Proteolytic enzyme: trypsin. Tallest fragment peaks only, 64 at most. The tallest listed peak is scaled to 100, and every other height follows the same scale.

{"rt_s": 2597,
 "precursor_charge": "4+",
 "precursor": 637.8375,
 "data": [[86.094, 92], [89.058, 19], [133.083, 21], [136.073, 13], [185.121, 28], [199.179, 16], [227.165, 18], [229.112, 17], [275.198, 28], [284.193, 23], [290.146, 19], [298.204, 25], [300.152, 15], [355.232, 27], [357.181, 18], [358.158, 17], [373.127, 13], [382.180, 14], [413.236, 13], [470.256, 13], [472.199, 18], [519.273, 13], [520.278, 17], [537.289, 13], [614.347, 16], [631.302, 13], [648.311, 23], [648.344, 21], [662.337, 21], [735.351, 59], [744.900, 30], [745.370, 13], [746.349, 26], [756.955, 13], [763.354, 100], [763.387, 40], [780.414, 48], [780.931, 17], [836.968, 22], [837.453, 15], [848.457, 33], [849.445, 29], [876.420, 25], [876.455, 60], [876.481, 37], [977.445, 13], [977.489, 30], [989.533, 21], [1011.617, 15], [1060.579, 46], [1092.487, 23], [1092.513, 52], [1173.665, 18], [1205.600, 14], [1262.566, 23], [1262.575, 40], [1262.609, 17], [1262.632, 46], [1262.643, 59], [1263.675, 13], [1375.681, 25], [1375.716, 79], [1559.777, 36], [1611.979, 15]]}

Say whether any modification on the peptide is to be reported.
No, none to report.

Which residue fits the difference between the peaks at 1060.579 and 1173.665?
Spacing 113.086 -> leucine or isoleucine (L/I), residue mass 113.084.

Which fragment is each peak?
519.273 y4+ | 648.311 y5+ | 735.351 y6+ | 977.489 y8+ | 1092.513 y9+ | 1205.600 y10+ | 1262.609 y11+ | 1375.681 y12+ | 744.900 y13++ | 780.414 y14++ | 836.968 y15++ | 520.278 b4+ | 648.344 b5+ | 763.354 b6+ | 382.180 b6++ | 876.455 b7+ | 989.533 b8+ | 1060.579 b9+ | 1173.665 b10+ | 631.302 b5-NH3+ | 746.349 b6-NH3+ | 848.457 a7+ | 355.232 internal AILG | 86.094 immonium L/I | 136.073 immonium Y

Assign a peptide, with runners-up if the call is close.
YKDLQDIIAILGLDELSEEDKK
Match confidence: 0.99